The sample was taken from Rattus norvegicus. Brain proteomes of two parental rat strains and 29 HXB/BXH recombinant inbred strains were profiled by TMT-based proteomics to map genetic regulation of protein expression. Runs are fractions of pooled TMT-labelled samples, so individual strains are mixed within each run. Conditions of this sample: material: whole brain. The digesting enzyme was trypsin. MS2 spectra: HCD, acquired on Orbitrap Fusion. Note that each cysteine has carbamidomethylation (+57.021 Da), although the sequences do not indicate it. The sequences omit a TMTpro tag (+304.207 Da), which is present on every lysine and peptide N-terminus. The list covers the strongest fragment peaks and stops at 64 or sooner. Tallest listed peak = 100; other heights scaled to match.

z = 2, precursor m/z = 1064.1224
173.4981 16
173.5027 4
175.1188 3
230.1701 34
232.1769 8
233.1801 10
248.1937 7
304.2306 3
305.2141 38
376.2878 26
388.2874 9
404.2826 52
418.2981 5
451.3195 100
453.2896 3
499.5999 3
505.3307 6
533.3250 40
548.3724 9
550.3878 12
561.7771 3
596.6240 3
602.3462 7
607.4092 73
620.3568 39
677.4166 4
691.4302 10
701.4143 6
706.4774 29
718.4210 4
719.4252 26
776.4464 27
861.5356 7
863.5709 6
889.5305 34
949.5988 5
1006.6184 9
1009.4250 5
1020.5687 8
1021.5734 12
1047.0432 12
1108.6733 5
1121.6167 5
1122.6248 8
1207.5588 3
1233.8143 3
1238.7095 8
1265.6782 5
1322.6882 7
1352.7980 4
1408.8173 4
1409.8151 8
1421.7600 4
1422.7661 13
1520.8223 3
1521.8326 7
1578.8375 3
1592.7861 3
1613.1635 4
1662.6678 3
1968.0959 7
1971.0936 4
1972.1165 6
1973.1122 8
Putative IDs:
#1 VESVGLMTGSGVVGVK [very high, 99%]
Modified residues: only the fixed ones | Elemental formula: C81[13C]14H165N19[15N]4O28S | Theoretical neutral mass: 2126.2266 Da | Cleavages seen: 15 of 15 | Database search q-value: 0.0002 | Organism: Rattus norvegicus | Order not fixed by the main ion series: none
Fragment annotation: 305.2141 cleaved tag, 376.2878 a1, 404.2826 b1, 451.3195 y1, 505.3307 a2, 533.3250 b2, 550.3878 y2, 602.3462 b3-H2O, 607.4092 y3, 620.3568 b3, 691.4302 a4, 701.4143 b4-H2O, 706.4774 y4, 719.4252 b4, 776.4464 b5, 861.5356 a6, 889.5305 b6, 949.5988 y7, 1006.6184 y8, 1020.5687 b7, 1121.6167 b8, 1238.7095 y10, 1265.6782 b10, 1322.6882 b11, 1408.8173 y12, 1421.7600 b12, 1520.8223 b13